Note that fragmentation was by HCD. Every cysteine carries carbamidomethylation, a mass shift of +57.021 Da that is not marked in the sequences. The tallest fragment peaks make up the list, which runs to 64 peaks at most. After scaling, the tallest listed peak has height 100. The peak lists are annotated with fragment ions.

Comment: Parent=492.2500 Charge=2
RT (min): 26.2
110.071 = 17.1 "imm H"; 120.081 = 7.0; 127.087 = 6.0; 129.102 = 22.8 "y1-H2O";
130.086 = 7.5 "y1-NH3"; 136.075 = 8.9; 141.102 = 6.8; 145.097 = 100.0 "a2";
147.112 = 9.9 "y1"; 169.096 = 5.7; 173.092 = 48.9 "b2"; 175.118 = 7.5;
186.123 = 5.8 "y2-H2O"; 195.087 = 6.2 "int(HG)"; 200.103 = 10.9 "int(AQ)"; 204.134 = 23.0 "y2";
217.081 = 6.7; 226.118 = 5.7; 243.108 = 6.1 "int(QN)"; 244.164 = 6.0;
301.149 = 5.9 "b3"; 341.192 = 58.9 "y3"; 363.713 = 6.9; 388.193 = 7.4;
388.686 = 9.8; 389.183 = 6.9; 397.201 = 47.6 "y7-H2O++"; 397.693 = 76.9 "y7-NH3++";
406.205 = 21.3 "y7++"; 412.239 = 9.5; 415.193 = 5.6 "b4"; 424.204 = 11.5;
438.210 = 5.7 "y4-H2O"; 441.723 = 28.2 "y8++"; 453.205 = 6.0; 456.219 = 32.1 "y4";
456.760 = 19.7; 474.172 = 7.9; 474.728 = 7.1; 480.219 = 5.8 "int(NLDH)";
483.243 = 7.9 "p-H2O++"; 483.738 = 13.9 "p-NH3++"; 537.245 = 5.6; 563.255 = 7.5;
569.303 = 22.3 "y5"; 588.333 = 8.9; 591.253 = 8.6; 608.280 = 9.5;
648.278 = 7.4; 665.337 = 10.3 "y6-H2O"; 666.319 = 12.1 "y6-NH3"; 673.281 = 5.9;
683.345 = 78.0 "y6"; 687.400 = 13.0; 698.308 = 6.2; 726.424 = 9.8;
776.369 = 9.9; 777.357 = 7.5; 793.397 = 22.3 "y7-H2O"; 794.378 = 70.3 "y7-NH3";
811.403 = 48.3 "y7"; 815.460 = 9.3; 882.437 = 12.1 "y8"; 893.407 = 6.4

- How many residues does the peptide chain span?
  9 residues long.

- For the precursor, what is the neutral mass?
  That works out to 982.485 Da: (m/z − 1.00728) × 2.

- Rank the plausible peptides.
  TAQNLDHGK (0.99)

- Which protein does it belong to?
  Small ribosomal subunit protein mS34 (MRPS34, P82930), residues 105 to 113.

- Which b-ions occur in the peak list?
  b2, b3 and b4.

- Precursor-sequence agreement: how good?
  Error in ppm: +2.3 (calculated m/z 492.2489).